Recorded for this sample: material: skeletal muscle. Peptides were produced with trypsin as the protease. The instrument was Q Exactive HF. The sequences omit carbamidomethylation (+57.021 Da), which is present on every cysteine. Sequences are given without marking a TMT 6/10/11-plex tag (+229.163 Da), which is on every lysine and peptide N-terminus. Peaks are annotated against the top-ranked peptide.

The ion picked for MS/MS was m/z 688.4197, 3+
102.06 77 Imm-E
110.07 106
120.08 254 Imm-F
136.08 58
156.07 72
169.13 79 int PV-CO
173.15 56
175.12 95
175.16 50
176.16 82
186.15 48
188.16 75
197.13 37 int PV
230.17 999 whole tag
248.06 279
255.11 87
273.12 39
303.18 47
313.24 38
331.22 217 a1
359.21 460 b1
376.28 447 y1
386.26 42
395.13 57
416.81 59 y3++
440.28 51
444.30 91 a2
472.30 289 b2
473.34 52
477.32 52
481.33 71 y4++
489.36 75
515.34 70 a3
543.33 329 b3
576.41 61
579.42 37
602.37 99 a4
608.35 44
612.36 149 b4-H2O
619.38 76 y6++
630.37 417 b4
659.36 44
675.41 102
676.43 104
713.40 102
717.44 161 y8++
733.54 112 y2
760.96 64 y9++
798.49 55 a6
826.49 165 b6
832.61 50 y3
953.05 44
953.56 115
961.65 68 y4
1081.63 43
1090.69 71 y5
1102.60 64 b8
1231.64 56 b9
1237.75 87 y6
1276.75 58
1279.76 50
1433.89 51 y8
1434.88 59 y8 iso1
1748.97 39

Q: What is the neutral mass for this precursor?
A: Taking the proton mass 1.00728 off the m/z and then multiplying by 3 gives 2062.237 Da.

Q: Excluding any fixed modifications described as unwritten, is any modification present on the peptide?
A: No.

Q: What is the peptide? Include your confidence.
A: ELASPVFEEVKK (confident)

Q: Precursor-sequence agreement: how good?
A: Calculated m/z: 688.4167; error: +4.4 ppm.

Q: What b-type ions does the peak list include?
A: b1, b2, b3, b4, b6, b8 and b9.